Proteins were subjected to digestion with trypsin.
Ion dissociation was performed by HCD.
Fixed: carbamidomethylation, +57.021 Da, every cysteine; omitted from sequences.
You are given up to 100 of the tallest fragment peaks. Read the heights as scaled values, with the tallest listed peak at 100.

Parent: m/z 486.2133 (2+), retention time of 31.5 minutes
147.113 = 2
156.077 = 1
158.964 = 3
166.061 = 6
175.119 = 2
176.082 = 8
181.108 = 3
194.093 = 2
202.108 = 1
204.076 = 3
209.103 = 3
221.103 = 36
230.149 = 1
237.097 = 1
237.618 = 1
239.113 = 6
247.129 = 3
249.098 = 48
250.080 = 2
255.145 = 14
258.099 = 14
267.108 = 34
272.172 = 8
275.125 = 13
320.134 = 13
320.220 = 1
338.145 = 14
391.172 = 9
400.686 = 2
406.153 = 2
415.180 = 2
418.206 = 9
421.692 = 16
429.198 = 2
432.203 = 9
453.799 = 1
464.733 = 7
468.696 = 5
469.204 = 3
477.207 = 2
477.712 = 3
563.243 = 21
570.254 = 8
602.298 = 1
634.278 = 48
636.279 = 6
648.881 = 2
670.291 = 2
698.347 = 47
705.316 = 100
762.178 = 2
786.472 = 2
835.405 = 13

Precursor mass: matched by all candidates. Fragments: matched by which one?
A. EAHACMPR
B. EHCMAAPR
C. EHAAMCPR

C, that is, EHAAMCPR. Match counts for b and y ions: 6 for A, 5 for B and 9 for C.

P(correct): 99%
Peaks accounted for: 705.316 y6, 249.098 b2-H2O, 634.278 y5, 267.108 b2, 563.243 y4, 421.692 y7 2+, 255.145 y2-NH3, 338.145 b3, 320.134 b3-H2O, 432.203 y3, 391.172 b4-H2O, 272.172 y2, 239.113 a2, 181.108 internal HA-CO, 209.103 internal HA, 175.119 y1, 415.180 y3-NH3, 477.207 precursor-H2O 2+